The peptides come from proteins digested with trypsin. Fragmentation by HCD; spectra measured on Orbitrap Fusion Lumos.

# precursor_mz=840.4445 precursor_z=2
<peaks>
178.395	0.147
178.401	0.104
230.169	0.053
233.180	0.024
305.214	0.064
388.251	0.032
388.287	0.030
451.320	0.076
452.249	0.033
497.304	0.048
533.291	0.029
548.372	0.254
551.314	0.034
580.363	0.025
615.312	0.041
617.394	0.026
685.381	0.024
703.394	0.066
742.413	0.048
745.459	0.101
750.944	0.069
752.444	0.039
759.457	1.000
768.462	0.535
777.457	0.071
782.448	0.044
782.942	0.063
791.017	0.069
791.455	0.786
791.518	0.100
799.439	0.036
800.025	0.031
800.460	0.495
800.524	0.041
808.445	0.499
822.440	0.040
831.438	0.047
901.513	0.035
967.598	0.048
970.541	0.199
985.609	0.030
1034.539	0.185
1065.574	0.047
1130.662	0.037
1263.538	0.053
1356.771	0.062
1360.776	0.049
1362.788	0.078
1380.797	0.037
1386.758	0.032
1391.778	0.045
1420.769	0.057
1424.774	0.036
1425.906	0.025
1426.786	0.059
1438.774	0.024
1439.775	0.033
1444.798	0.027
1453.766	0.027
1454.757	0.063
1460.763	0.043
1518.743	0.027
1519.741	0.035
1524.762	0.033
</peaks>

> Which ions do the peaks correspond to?
ion	m/z
tag ion	305.21
y1+	451.32
b1+	452.25
y6++	533.29
y2+	548.37
b2-CH4SO+	551.31
b2+	615.31
y3-H3PO4+	617.39
precursor-H3PO4++	791.46
precursor-CH4SO++	808.45
precursor-H2O++	831.44
y6-H3PO4+	967.60
b6-H3PO4+	1034.54
y6+	1065.57
y7-H3PO4+	1130.66

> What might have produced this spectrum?
* [TMTpro]-M[Oxidation]YPPRS[Phospho]PK[TMTpro] (0.99)